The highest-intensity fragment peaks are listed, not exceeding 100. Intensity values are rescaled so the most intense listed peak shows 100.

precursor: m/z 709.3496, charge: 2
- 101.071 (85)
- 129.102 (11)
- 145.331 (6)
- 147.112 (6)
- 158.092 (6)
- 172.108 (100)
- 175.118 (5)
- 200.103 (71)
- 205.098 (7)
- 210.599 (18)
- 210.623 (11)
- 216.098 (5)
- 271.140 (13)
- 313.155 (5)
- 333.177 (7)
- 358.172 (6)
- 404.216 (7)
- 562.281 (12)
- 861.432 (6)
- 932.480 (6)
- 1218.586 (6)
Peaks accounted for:
147.11: y1
333.18: y3
404.22: y4
562.28: y6
861.43: y9
932.48: y10
1218.59: y14
200.10: b2
271.14: b3
358.17: b4
129.10: y1-H2O
101.07: a1
172.11: a2
216.10: ASG internal
Ranking:
- (+57.02)-AAASGAAADLSAAADK (likely, 70%)
- anything else (long shot, 30%)

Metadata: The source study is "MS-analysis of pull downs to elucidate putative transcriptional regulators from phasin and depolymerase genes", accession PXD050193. The biological material was derived from Cupriavidus necator H16. Conditions of this sample: strain: Re2058/pCB113 (derived from H16); material: promoter pull-down eluate from crude protein extract; medium: mineral salts medium with canola oil and urea; treatment: promoter DNA pull-down. The peptides result from digestion with trypsin. Instrument: Q Exactive HF. The peak lists were processed by MaxQuant, which moves fragments of known charge to their 1+ m/z.